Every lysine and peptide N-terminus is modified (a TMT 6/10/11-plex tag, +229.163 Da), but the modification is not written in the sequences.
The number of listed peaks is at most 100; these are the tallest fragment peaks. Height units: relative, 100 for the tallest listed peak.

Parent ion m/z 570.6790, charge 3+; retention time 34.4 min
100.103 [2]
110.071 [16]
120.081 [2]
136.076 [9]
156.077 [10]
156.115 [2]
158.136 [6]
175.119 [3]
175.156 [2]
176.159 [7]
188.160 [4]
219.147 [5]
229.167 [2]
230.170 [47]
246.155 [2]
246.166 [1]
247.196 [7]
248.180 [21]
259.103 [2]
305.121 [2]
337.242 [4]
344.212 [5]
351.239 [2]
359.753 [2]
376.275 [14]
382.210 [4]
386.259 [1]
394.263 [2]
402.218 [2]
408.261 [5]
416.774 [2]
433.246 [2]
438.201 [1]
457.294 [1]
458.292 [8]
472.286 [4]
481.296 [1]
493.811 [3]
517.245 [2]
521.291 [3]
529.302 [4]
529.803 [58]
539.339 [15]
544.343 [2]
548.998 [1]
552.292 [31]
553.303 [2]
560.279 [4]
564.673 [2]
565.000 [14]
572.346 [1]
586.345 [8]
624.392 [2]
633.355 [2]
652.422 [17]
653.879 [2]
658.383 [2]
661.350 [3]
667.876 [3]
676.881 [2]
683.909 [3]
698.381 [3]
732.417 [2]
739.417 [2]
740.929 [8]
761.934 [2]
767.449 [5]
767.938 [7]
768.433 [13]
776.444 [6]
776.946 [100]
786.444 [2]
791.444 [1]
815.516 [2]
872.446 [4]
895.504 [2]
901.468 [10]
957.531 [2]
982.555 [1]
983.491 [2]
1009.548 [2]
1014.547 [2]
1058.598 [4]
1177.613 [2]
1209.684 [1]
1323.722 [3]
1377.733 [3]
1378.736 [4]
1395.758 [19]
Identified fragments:
ion	m/z
immonium Y	136.08
whole tag	230.17
b1	344.21
b2++	351.24
y1	376.28
b3++	408.26
b4++	472.29
b5-NH3++	521.29
b5++	529.80
y2	539.34
precursor-H2O+++	564.67
precursor-NH3+++	565.00
b6++	586.35
y3	652.42
b7++	667.88
y7++	683.91
y4	767.45
b3	815.52
y5	895.50
y6	1009.55
b5	1058.60
Best hit: NKNQDIYK - confident, 99%
Cleavages seen: 7 of 7 | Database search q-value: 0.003 | Neutral mass: 1709.015 Da

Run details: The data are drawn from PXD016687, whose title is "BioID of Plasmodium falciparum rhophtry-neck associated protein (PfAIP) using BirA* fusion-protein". The biological source of the sample is Plasmodium falciparum. The study characterises the rhoptry protein ARO and its interacting protein AIP in Plasmodium falciparum and their role in red blood cell invasion. Proximity biotinylation (DiQ-BioID) was used: parasites expressing PfAIP-2xFKBP-GFP and a mCherry-FRB-BirA* ligase were split into rapalog-treated and untreated cultures, biotinylated proteins were enriched and compared by TMT labelling. enzyme=trypsin.